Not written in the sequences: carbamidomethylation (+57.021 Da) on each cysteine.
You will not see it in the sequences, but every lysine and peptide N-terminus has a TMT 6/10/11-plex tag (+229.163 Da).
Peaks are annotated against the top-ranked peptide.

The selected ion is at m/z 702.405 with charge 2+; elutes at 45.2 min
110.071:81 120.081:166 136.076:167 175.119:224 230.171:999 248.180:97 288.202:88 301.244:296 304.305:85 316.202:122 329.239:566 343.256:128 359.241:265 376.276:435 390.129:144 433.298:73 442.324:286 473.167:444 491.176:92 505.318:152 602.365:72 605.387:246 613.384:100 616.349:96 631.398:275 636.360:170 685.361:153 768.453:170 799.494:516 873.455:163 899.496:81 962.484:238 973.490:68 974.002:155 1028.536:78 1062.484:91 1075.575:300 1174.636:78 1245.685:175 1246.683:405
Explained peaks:
y_1 +K 376.276
y_2 +E 505.318
y_3 +M 636.360
y_5 +YY 962.484
y_6 +L 1075.575
b_1 +V 329.239
b_2 +L 442.324
b_3 +Y 605.387
b_4 +Y 768.453
b_5 +M 899.496
b_6 +E 1028.536
a_1 301.244
immonium Y 136.076
intact tag 230.171
Call: VLYYMEK
Conf.: 0.99
Modifications: only the fixed ones | Matched intensity: 49% | Bond coverage: 6 of 6 | Taxon: Rattus norvegicus | Order taken from the database: none

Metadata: Material from Rattus norvegicus was analysed. Recorded for this sample: material: adenohypophysis; multiplexed conditions: negative control and GnRH (gonadorelin) treated. Enzyme used for proteolysis: trypsin. The instrument in this experiment was Q Exactive HF; ions were fragmented by HCD.